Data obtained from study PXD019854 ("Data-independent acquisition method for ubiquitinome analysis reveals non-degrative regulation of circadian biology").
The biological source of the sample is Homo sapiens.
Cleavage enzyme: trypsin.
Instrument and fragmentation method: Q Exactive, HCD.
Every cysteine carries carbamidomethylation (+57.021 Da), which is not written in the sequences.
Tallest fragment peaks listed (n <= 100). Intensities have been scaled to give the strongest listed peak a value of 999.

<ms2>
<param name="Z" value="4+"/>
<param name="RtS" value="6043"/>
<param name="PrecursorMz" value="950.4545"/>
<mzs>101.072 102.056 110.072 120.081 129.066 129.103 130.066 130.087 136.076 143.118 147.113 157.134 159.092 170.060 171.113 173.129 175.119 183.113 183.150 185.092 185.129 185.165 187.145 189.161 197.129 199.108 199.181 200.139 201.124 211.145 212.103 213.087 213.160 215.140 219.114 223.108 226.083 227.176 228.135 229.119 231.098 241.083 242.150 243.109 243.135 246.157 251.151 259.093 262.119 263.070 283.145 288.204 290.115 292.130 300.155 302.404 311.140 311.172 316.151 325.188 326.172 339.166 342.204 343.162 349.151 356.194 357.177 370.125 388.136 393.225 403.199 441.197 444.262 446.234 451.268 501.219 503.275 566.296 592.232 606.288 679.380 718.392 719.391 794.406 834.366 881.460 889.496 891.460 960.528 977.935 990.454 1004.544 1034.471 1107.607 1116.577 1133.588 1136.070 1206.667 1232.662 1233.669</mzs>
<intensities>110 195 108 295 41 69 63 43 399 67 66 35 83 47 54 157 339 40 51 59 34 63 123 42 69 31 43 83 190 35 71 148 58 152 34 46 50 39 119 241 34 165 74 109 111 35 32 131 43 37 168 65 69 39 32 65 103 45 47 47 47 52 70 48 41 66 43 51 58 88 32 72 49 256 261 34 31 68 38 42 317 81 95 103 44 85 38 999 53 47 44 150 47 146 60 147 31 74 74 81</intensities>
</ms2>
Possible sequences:
- SLDM[Oxidation]EK[GG]GVENDLSYQNIEEEIVELPDLDYLR | secure
Mods: oxidation on M4 and a diglycine remnant of ubiquitin on K6; Calculated mass: 3797.7829 Da; Mass error: +1.6 ppm; Cleavages seen: 15 of 30; Species: Homo sapiens; Observed mass: 3797.789 Da; Order not shown by the fragments: S1-L2, M4-E5, G7-V8, E9-I21
Peak identities: imm. Q 101.072 | imm. E 102.056 | imm. Y 136.076 | a2 173.129 | y1 175.119 | b2-H2O 183.113 | b2 201.124 | y2 288.204 | b3 316.151 | internal LPD 326.172 | internal NIE-H2O 339.166 | internal EIV 342.204 | internal VEN 343.162 | internal QNI 356.194 | internal NIE 357.177 | internal EEE-H2O 370.125 | internal EEE 388.136 | internal PDLD 441.197 | y7++ 446.234 | y3 451.268 | internal IEEE 501.219 | y4 566.296 | b5 592.232 | y5 679.380 | y6 794.406 | b6 834.366 | y7 891.460 | b8 990.454 | y8 1004.544 | y9 1133.588 | y10 1232.662 | y10 M+1 1233.669